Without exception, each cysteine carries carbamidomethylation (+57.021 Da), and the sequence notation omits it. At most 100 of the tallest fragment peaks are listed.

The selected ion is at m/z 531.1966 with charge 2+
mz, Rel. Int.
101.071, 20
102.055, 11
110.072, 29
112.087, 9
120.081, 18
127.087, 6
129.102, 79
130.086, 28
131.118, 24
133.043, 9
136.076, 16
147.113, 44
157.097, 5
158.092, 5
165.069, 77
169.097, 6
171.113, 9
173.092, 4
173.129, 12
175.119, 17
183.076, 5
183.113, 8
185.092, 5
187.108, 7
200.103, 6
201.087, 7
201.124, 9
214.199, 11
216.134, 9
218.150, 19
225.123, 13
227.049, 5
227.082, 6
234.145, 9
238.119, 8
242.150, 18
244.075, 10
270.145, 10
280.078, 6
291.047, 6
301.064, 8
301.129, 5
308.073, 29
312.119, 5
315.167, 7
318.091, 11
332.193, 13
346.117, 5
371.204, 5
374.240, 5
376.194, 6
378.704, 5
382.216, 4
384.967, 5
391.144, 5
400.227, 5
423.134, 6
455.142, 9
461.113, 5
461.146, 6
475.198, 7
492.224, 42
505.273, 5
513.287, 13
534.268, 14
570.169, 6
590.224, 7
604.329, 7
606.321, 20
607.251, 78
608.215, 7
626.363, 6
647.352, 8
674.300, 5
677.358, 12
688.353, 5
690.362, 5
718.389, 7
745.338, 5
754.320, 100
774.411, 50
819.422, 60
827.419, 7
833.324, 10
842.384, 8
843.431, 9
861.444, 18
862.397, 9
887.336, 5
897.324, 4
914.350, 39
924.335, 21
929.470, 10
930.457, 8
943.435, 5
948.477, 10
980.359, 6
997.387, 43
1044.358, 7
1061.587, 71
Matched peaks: 147.113 = y_1; 218.150 = y_2; 332.193 = y_3; 492.224 = y_4; 607.251 = y_5; 754.320 = y_6; 914.350 = y_7; 308.073 = b_2; 455.142 = b_3; 570.169 = b_4; 129.102 = y_1-18; 130.086 = y_1-17; 201.124 = y_2-17; 315.167 = y_3-17; 475.198 = y_4-17; 590.224 = y_5-17; 897.324 = y_7-17; 244.075 = b_2-64; 391.144 = b_3-64; 280.078 = a_2; 346.117 = int. CNA; 423.134 = int. CFD; 461.146 = int. DCNA; 120.081 = imm(F); 133.043 = imm(C(cam))
Proposed sequence: M(+15.99)CFDCNAK
Confidence: almost certain
Modifications: oxidation on M1
Chemical formula: C41H64N12O15S3
Calculated mass: 1060.3776 Da
Bond coverage: 7 of 7
Measured neutral mass: 1060.379 Da

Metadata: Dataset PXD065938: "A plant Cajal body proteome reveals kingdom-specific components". The sample under study is from Nicotiana benthamiana. Experimental condition: material: leaf; extract: streptavidin-enriched biotinylated proteins; treatment: biotin labelling; method: Q Exactive HF, top7; pooled peak list. Digestion enzyme: trypsin. These are deconvoluted peaks, so an ion of higher charge, the precursor included, can appear at its 1+ m/z.